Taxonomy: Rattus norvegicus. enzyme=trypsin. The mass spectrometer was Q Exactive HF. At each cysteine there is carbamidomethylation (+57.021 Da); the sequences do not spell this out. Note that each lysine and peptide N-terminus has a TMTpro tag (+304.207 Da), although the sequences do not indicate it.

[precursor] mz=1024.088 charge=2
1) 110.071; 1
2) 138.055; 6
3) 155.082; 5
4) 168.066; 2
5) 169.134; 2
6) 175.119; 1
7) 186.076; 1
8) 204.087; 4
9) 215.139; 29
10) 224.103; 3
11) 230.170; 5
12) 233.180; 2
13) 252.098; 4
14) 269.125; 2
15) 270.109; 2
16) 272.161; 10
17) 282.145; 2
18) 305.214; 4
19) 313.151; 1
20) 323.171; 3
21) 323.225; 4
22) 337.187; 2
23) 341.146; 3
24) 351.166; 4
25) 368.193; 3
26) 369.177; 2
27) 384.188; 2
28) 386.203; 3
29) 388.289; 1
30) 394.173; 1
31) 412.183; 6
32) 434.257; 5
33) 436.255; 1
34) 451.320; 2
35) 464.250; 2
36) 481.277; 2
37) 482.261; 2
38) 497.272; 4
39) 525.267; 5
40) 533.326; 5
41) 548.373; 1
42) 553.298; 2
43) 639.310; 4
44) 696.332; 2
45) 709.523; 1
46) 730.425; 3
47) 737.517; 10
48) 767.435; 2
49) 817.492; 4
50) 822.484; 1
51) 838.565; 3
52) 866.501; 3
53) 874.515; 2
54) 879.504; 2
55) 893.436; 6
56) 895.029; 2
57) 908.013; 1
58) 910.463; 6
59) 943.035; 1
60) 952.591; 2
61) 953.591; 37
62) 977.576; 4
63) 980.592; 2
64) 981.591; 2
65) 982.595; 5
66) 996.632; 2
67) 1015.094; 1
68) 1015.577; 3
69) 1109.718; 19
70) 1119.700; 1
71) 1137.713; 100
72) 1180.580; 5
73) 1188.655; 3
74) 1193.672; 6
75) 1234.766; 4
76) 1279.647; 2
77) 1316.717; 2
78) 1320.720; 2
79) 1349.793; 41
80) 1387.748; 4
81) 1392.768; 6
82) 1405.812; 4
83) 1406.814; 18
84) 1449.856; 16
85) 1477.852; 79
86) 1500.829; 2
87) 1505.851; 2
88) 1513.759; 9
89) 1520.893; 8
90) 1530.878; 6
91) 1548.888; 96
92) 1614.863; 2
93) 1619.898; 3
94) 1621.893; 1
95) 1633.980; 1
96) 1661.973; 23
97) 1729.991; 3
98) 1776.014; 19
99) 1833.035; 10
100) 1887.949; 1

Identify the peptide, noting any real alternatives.
KTDALPDGAALNGPV - 0.99

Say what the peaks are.
b5+ = 1137.713, b10+ = 1548.888, b9+ = 1477.852, b7+ = 1349.793, b3+ = 953.591, y2+ = 215.139, b11+ = 1661.973, a5+ = 1109.718, b12+ = 1776.014, b8+ = 1406.814, a9+ = 1449.856, b13+ = 1833.035, y3+ = 272.161, b1+ = 737.517, a10+ = 1520.893, y10+ = 910.463, internal PDGAA = 412.183, b10-H2O+ = 1530.878, y10-NH3+ = 893.436, internal PDGAAL = 525.267, internal GP = 155.082, intact tag = 305.214, b6+ = 1234.766, y4-H2O+ = 368.193, internal PDGA = 341.146, b9-H2O++ = 730.425, prec-NH3++ = 1015.577, y4+ = 386.203, b2+ = 838.565, y4-NH3+ = 369.177, y6-NH3+ = 553.298, internal PDG = 270.109, internal NGP = 269.125, b12-H2O++ = 879.504, y5-NH3+ = 482.261, b5-H2O+ = 1119.700, b13-H2O++ = 908.013, a11+ = 1633.980, a1+ = 709.523, b11-H2O++ = 822.484

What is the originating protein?
Protein phosphatase 6, regulatory subunit 2 (Ppp6r2, A0A0G2JV49), residues 935 to 949.

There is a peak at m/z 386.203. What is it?
The peak at m/z 386.203 is assigned to y4+, which represents the last 4 residues (NGPV), charge 1+.

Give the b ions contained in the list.
b1, b2, b3, b5, b6, b7, b8, b9, b10, b11, b12 and b13.